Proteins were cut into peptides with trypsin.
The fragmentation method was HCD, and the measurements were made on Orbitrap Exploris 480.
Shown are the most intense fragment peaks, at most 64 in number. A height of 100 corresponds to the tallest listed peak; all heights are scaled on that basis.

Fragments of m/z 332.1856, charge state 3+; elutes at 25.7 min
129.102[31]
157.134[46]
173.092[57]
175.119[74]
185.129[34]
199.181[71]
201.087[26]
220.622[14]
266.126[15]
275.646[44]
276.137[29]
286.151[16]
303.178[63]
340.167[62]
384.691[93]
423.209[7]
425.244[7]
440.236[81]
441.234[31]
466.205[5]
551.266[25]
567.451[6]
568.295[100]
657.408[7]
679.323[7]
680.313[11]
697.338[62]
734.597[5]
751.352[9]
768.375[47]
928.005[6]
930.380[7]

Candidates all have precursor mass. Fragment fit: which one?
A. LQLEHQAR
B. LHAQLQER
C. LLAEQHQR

(C)

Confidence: 99%
Annotation: int(LA-28) at 157.13, int(AE-28) at 173.09, y1 at 175.12, int(LA) at 185.13, a2 at 199.18, int(AE) at 201.09, y3(2+) at 220.62, int(QH) at 266.13, y4-17(2+) at 276.14, y2-17 at 286.15, y2 at 303.18, y5-18(2+) at 340.17, y6(2+) at 384.69, y3-17 at 423.21, y3 at 440.24, y7(2+) at 441.23, int(AEQH) at 466.21, y4-17 at 551.27, y4 at 568.30, y5-18 at 679.32, y5-17 at 680.31, y5 at 697.34, y6-17 at 751.35, y6 at 768.38